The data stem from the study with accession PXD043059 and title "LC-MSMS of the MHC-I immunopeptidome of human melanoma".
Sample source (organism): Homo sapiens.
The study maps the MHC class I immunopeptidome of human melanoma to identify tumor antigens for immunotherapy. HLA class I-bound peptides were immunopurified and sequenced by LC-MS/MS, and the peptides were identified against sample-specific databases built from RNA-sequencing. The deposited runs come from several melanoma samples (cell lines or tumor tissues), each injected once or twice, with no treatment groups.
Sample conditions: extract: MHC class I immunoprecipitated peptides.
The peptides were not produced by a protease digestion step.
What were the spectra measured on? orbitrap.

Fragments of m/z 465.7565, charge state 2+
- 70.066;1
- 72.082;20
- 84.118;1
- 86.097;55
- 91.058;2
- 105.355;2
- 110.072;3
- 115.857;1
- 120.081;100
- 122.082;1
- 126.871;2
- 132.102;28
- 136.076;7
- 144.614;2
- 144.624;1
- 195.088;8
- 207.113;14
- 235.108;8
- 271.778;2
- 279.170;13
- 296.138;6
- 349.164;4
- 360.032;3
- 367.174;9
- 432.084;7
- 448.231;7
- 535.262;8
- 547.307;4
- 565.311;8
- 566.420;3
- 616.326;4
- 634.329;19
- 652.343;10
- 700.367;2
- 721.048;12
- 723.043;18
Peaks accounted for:
  132.102 y1
  279.170 y2
  195.088 b2
  296.138 b3
  367.174 b4
  565.311 b6
  652.343 b7
  349.164 b4-H2O
  448.231 b5-H2O
  634.329 b7-H2O
  207.113 int SF-CO
  235.108 int SF
  72.082 immonium V
  86.097 immonium L/I
  110.072 immonium H
  120.081 immonium F
Likeliest peptide: GHTAVVSFL
Est. probability: 99%
Also possible: nothing close
Calculated mass: 929.4971 Da; Bond coverage: 6 of 8; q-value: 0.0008; Protein match: Cyclin-dependent kinase 4 inhibitor D (CDKN2D, P55273); Observed mass: 929.498 Da